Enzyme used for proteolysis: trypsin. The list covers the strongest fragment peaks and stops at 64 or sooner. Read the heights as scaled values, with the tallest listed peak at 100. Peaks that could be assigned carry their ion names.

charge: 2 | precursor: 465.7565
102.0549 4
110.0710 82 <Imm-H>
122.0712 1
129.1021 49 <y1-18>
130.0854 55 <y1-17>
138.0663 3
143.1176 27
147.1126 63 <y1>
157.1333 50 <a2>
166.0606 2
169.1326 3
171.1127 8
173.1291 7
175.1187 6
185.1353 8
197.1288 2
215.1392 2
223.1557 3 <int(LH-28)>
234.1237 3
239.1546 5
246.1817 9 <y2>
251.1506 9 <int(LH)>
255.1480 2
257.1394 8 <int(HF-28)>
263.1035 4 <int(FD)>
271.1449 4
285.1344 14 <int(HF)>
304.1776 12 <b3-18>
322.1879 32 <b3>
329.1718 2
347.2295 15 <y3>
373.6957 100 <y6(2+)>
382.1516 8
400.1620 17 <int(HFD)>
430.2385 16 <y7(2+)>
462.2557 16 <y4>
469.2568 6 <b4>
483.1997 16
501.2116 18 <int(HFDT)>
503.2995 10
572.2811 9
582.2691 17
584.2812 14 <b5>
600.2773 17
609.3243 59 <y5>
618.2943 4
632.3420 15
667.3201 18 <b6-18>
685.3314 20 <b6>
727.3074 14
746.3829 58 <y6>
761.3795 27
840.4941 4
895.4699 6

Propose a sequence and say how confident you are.
ALHFDTVK - high, 99%

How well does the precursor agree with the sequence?
Using the theoretical m/z of 465.7558, one obtains an error of +1.5 ppm.

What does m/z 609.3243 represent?
The ion y5 accounts for m/z 609.3243: the last 5 residues (FDTVK), charge 1+.

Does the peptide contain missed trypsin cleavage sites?
It has none.

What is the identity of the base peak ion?
The peak at m/z 373.6957 is the ion y6(2+), which here means the last 6 residues (HFDTVK), charge 2+.